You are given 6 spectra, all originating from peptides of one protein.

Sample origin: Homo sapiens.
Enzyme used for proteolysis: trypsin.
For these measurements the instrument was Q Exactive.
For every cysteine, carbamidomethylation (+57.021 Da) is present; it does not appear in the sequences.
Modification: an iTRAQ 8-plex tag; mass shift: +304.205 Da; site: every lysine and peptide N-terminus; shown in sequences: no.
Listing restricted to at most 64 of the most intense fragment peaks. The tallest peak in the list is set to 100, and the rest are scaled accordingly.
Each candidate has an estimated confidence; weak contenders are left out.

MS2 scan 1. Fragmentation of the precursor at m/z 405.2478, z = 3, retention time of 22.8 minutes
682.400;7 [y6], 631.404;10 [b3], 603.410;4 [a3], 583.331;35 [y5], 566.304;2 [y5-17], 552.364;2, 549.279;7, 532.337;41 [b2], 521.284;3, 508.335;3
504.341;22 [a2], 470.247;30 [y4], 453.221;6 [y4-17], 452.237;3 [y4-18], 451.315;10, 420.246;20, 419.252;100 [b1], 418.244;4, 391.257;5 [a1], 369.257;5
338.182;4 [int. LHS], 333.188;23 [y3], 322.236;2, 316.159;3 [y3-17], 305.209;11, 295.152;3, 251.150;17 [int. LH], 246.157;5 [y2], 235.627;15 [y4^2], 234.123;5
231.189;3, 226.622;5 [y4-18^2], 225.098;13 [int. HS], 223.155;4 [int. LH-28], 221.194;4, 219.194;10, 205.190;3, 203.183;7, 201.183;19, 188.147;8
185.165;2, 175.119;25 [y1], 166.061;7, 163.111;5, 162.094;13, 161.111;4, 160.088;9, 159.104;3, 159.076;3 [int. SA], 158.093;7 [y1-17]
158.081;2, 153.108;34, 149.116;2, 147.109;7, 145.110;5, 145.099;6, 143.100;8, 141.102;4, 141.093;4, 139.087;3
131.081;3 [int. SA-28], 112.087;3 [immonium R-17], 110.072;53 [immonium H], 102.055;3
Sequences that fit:
1. NLVLHSAR	0.99

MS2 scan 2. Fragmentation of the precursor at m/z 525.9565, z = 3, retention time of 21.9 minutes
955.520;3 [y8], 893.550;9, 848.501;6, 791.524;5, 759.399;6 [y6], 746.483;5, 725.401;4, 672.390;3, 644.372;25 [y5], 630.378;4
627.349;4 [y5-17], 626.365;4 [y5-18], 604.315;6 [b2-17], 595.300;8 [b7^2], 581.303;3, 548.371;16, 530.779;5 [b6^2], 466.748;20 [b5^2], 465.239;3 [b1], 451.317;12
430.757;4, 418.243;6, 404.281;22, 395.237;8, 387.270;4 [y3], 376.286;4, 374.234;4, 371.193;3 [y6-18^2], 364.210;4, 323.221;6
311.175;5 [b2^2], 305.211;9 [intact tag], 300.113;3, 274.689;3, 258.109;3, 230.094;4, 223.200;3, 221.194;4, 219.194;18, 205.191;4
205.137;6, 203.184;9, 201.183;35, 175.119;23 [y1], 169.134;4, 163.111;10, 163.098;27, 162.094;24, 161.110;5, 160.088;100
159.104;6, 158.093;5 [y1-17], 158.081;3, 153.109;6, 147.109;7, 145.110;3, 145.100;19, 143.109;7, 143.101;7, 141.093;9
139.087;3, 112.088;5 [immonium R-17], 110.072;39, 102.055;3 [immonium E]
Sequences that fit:
1. CRPVN[Deamidated]QEIVR	0.99

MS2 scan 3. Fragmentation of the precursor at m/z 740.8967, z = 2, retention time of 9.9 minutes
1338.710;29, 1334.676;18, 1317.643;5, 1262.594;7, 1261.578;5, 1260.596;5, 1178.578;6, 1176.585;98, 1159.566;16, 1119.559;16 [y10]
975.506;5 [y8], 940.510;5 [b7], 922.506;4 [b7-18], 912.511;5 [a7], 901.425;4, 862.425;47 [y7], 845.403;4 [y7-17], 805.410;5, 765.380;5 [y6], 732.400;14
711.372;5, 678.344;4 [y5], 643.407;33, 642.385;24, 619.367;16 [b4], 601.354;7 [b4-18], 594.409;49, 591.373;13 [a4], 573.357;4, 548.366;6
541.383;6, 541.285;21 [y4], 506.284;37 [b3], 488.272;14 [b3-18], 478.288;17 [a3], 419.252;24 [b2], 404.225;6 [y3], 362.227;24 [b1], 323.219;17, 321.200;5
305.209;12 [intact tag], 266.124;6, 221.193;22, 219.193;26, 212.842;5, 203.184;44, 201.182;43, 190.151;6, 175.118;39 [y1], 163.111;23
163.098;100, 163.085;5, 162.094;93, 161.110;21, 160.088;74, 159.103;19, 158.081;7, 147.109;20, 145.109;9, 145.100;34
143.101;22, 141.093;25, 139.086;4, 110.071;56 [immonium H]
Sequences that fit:
1. GGSLPSHHQTR	0.99

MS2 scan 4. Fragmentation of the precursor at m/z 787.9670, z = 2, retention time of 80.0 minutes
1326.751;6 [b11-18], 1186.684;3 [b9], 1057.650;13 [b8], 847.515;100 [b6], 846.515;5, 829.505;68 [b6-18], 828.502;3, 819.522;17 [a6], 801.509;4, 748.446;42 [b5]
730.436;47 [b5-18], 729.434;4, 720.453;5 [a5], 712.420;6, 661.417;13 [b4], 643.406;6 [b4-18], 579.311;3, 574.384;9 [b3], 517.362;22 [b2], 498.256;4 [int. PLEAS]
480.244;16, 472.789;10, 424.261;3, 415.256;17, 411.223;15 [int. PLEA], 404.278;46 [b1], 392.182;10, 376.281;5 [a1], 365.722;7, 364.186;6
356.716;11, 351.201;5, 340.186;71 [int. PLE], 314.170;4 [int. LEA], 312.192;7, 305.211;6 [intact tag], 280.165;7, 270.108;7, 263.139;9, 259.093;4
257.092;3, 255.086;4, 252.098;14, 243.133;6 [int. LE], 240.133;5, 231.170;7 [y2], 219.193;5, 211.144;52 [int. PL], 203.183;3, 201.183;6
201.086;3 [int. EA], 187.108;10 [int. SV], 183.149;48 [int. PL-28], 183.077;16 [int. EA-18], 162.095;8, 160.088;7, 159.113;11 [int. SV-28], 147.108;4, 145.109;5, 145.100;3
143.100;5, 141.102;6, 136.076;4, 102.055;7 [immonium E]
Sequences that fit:
1. VLGSSVPLEASVL	0.99

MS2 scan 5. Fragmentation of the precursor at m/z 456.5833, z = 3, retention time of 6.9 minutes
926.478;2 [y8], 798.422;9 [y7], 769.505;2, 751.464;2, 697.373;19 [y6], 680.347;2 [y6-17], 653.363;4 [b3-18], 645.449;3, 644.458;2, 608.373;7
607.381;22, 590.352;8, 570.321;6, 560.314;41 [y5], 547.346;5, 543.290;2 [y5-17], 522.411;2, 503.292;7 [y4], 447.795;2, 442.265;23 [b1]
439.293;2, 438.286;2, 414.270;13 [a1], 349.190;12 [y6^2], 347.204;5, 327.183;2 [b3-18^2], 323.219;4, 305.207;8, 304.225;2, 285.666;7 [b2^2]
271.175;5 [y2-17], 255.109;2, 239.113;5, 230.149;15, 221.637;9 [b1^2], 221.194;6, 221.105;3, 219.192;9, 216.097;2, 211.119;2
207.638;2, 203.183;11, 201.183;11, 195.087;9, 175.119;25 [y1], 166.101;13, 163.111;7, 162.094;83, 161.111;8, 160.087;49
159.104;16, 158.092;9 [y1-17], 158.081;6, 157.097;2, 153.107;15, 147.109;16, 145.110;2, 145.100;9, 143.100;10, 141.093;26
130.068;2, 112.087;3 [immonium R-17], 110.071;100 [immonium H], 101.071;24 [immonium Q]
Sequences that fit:
1. HQTHGSQLR	0.99

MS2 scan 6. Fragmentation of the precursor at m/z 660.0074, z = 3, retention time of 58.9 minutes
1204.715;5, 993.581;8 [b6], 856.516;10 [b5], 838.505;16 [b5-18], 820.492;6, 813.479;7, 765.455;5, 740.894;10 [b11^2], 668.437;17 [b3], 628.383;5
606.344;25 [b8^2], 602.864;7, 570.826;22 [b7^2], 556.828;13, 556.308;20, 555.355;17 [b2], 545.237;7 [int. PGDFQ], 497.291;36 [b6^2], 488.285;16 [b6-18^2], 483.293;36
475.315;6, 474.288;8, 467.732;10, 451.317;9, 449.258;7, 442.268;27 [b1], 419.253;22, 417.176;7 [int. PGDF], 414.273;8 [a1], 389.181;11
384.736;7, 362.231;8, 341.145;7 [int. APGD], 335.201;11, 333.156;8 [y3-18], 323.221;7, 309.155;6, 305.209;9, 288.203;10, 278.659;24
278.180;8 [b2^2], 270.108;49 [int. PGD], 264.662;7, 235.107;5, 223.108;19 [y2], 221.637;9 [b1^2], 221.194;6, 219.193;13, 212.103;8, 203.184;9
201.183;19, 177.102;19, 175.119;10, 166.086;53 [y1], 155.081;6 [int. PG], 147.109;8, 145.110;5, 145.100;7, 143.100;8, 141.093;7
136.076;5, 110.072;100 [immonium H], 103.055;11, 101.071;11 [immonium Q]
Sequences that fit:
1. HLISTHFAPGDFQGF	0.99

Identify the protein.
Basement membrane-specific heparan sulfate proteoglycan core protein (HSPG2, P98160).